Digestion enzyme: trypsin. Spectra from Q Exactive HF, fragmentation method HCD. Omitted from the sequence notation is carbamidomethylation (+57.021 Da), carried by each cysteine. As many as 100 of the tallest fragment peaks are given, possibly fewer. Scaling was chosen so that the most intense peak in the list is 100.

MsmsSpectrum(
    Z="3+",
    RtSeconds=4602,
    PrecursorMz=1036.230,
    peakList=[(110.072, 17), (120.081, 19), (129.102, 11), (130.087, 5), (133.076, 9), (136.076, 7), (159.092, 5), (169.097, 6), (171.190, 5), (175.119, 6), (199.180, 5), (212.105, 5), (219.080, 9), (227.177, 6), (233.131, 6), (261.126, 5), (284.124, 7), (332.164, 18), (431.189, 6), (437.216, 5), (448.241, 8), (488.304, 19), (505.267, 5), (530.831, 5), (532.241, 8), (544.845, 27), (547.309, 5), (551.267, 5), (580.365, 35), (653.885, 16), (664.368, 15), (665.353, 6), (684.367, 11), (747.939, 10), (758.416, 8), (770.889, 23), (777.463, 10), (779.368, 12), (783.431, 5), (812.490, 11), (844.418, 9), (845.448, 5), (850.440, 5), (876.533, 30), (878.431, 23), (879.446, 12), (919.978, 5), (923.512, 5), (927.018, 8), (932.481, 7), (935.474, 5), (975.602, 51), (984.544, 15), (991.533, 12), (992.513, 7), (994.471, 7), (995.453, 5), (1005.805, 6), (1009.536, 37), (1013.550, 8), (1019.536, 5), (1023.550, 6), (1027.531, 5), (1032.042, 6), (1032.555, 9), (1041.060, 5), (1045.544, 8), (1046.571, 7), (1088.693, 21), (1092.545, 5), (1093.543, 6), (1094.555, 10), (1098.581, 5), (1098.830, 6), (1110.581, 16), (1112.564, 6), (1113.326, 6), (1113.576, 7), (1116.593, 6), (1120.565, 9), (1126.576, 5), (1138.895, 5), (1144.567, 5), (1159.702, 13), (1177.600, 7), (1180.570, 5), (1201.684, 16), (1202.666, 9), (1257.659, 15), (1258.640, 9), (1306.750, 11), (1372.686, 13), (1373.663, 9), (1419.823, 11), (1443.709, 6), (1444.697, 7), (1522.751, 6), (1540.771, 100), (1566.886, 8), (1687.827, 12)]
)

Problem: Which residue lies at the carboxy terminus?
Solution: K = lysine.

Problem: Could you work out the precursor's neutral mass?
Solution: Taking the proton mass 1.00728 off the m/z and then multiplying by 3 gives 3105.668 Da.

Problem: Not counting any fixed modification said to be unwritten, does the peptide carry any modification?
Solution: Yes. To be listed: oxidation on M12.

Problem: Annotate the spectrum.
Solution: y4 448.24, y5 +V 547.31, y6 +H 684.37, y7 +V 783.43, y9 +PE 1009.54, y9++ 505.27, y10 +T 1110.58, y11 +F 1257.66, y12 +D 1372.69, y13 +A 1443.71, y14 +P 1540.77, y14++ 770.89, y15 +F 1687.83, y15++ 844.42, b2 +IL 227.18, b6 664.37, b7 +I 777.46, b8 +V 876.53, b9 +V 975.60, b9++ 488.30, b10 +I 1088.69, b10++ 544.85, b11 +A 1159.70, b11++ 580.37, b12 +M(+15.99) 1306.75, b12++ 653.89, b13 +L 1419.82, b14 +F 1566.89, y1-H2O 129.10, y1-NH3 130.09, y9-H2O 991.53, y9-NH3 992.51, y10-NH3 1093.54, y14-H2O 1522.75, b19-NH3++ 1041.06, a2 199.18, int. PA 169.10, int. AM(+15.99) 219.08, int. M(+15.99)L-CO 233.13, int. M(+15.99)L 261.13, int. PAD 284.12, int. IAM(+15.99) 332.16, int. PADFT 532.24, imm H 110.07, imm F 120.08

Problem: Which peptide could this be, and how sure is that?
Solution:
1) ILSHNVIVVIAM(+15.99)LFPADFTPEVHVSVDK (0.99)

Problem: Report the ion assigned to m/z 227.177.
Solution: The peak at m/z 227.177 is the ion b2, which here means the first 2 residues (IL), charge 1+.

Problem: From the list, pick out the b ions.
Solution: b2, b6, b7, b8, b9, b10, b11, b12, b13 and b14.

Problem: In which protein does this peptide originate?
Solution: Hemoglobin subunit alpha (hbaa1, Q90487), residues 102 to 129; number of other genes with the same peptide: 1.